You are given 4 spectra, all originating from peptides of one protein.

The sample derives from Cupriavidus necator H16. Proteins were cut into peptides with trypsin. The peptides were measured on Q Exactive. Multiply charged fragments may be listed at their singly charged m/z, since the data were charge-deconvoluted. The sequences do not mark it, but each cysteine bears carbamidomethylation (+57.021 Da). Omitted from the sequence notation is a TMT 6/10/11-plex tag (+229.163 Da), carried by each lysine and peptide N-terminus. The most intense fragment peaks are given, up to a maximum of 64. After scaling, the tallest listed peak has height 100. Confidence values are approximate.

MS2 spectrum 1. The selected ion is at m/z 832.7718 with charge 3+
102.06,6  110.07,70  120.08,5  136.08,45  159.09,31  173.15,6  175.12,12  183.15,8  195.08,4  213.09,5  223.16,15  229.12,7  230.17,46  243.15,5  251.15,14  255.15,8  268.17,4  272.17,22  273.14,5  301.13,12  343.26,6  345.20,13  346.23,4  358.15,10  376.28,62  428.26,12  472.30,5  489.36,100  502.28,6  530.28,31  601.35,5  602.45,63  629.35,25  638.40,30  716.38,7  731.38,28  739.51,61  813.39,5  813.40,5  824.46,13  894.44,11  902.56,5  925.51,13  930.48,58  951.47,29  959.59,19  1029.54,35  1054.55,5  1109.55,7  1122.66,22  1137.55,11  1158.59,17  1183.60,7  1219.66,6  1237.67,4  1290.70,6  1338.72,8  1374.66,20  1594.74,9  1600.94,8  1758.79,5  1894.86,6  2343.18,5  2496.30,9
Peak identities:
376.28: y1 +K
489.36: y2 +I
602.45: y3 +I
739.51: y4 +H
959.59: y6 +GY
1122.66: y7 +Y
1237.67: y8 +D
1338.72: y9 +T
345.20: b1 +D
530.28: b3 +GQ
629.35: b4 +V
716.38: b5 +S
930.48: b7 +DV
1029.54: b8 +V
1158.59: b9 +E
1374.66: b11 +TD
1594.74: b13 +YG
1894.86: b15 +YH
813.40: b6-H2O
502.28: a3
601.35: a4
2496.30: prec
223.16: int(HI-CO)
229.12: int(VE)
251.15: int(HI)
273.14: int(YH-CO)
301.13: int(YH)
358.15: int(GYH)
102.06: imm E
110.07: imm H
136.08: imm Y
230.17: cleaved tag
Rank 1: DGQVSDVVETDYGYHIIK
Estimated probability: 99%
Runners-up: none in contention

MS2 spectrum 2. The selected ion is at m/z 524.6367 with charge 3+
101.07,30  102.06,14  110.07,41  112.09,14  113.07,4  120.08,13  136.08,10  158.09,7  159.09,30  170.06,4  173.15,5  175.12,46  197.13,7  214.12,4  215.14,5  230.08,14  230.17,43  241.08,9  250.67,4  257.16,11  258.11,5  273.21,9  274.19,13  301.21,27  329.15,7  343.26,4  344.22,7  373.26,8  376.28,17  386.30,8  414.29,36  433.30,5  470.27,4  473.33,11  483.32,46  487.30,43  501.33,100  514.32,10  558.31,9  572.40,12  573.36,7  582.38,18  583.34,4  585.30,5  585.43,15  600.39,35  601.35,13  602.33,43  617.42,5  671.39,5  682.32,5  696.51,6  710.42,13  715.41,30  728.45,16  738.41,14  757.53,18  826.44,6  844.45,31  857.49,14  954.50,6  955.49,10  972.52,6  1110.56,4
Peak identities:
175.12: y1 +R
274.19: y2 +V
373.26: y3 +V
487.30: y4 +N
602.33: y5 +D
715.41: y6 +I
844.45: y7 +E
972.52: y8 +Q
301.21: b1 +A
414.29: b2 +I
501.33: b3 +S
600.39: b4 +V
728.45: b5 +Q
857.49: b6 +E
158.09: y1-NH3
257.16: y2-NH3
470.27: y4-NH3
585.30: y5-NH3
826.44: y7-H2O
954.50: y8-H2O
955.49: y8-NH3
483.32: b3-H2O
582.38: b4-H2O
273.21: a1
386.30: a2
473.33: a3
572.40: a4
214.12: int(NV)
230.08: int(DN)
258.11: int(QE)
329.15: int(DNV)
101.07: imm Q
102.06: imm E
112.09: imm R-NH3
230.17: cleaved tag
Rank 1: AISVQEIDNVVR
Estimated probability: 99%
Runners-up: none in contention

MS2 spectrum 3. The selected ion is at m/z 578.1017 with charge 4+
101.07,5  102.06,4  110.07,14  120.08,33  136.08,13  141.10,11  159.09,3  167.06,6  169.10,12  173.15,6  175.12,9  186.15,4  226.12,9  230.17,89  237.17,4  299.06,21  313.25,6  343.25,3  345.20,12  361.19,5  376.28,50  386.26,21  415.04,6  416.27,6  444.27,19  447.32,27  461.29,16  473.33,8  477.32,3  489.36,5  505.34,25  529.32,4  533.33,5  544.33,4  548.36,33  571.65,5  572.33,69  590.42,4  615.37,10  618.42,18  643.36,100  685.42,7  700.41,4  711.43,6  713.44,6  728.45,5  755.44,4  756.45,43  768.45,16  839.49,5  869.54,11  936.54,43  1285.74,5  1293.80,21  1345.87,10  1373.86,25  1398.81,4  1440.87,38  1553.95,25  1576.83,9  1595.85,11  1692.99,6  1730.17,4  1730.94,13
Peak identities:
376.28: y1 +K
447.32: y2 +A
548.36: y3 +T
711.43: y4 +Y
768.45: y5 +G
839.49: y6 +A
936.54: y7 +P
1293.80: y8 +K
1440.87: y9 +F
1553.95: y10 +L
345.20: b1 +D
444.27: b2 +V
572.33: b3 +Q
643.36: b4 +A
756.45: b5 +L
869.54: b6 +L
1373.86: b8 +FK
416.27: a2
544.33: a3
615.37: a4
728.45: a5
1345.87: a8
141.10: int(PA-CO)
169.10: int(PA)
226.12: int(PAG)
505.34: int(FK)
618.42: int(LFK)
101.07: imm Q
120.08: imm F
136.08: imm Y
230.17: cleaved tag
Rank 1: DVQALLFKPAGYTAK
Estimated probability: 99%
Runners-up: none in contention

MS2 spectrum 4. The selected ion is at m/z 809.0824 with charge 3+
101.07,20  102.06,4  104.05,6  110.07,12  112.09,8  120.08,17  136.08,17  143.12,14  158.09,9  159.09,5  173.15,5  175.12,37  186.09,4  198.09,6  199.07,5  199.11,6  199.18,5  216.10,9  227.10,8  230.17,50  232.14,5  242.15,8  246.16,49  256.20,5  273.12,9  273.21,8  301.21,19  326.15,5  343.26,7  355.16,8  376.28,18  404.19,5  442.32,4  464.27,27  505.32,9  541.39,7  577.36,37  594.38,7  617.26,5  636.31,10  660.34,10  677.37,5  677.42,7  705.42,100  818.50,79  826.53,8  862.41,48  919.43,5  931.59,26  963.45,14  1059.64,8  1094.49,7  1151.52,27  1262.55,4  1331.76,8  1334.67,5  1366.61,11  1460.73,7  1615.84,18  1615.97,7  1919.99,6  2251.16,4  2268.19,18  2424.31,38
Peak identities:
175.12: y1 +R
246.16: y2 +A
636.31: y5 +QFD
862.41: y7 +PE
963.45: y8 +T
1094.49: y9 +M
1151.52: y10 +G
1366.61: y12 +SQ
301.21: b1 +A
464.27: b2 +Y
577.36: b3 +L
705.42: b4 +Q
818.50: b5 +L
931.59: b6 +L
1059.64: b7 +Q
1331.76: b10 +SQG
2251.16: b18
158.09: y1-NH3
1262.55: y11-NH3
273.21: a1
677.42: a4
186.09: int(QG)
198.09: int(QS-H2O)
199.11: int(TP)
216.10: int(QS)
227.10: int(PE)
242.15: int(LQ)
273.12: int(SQG)
355.16: int(PEQ)
617.26: int(PEQFD)
101.07: imm Q
102.06: imm E
104.05: imm M
112.09: imm R-NH3
120.08: imm F
136.08: imm Y
230.17: cleaved tag
Rank 1: AYLQLLQSQGMTPEQFDAR
Estimated probability: 99%
Runners-up: none in contention

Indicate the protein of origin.
Periplasmic chaperone PpiD (H16_A1499, Q0KBJ0).

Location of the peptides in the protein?
AISVQEIDNVVR (49-60), AYLQLLQSQGMTPEQFDAR (139-157), DVQALLFKPAGYTAK (194-208), DGQVSDVVETDYGYHIIK (353-370).

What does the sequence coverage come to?
In residues: 64 of 644, or 10%.